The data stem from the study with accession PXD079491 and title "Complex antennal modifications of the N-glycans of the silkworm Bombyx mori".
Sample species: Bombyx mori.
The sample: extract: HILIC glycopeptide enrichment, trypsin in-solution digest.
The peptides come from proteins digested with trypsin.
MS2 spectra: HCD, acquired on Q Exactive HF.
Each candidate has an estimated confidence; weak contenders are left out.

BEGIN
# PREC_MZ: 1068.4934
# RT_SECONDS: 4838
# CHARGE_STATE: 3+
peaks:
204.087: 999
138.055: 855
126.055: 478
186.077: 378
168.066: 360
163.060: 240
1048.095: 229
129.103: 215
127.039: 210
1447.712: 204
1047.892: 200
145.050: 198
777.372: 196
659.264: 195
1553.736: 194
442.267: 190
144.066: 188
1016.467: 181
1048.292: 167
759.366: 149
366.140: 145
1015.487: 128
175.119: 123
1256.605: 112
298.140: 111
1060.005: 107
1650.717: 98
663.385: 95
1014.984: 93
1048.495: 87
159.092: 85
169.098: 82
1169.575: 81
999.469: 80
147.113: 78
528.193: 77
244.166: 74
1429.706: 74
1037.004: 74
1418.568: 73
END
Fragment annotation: no assignments
Putative peptide: unknown